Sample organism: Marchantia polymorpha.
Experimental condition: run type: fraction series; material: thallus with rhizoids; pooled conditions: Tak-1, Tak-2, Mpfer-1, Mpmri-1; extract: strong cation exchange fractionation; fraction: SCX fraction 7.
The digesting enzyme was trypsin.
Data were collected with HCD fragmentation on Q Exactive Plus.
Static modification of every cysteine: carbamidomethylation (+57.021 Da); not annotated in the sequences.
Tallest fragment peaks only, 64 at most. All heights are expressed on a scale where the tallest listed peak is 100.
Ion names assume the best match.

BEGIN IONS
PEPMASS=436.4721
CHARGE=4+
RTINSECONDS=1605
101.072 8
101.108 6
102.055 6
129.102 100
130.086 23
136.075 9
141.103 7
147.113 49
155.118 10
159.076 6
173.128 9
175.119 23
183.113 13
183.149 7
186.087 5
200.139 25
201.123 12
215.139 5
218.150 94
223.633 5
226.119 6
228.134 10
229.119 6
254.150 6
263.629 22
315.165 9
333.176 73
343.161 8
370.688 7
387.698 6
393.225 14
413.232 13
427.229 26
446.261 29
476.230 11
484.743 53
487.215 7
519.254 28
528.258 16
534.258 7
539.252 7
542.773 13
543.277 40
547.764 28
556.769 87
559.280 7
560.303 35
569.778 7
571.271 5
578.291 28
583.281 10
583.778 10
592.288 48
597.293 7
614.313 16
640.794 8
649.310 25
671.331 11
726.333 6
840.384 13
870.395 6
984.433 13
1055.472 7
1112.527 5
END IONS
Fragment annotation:
mz,ion
147.113,y1
218.150,y2
333.176,y3
446.261,y4
223.633,y4(2+)
560.303,y5
487.215,b4
370.688,b6(2+)
427.229,b7(2+)
484.743,b8(2+)
528.258,b9(2+)
1112.527,b10
556.769,b10(2+)
592.288,b11(2+)
649.310,b12(2+)
129.102,y1-H2O
130.086,y1-NH3
200.139,y2-H2O
201.123,y2-NH3
315.165,y3-H2O
543.277,y5-NH3
614.313,y6-NH3
671.331,y7-NH3
226.119,b2-NH3
476.230,b8-NH3(2+)
519.254,b9-H2O(2+)
547.764,b10-H2O(2+)
583.281,b11-H2O(2+)
583.778,b11-NH3(2+)
640.794,b12-NH3(2+)
101.108,a1
186.087,AN internal
228.134,NI internal
229.119,ID internal
343.161,NID internal
102.055,imm. E
Top hit: KNEDRPIDSGANIDAK [very high, 99%]
Elemental formula: C71H119N23O28
Precursor mass error: -0.1 ppm
Share of listed intensity explained: 77%
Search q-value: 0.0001
Neutral mass: 1741.859 Da
Order taken from the database: K1-D4, R5-P6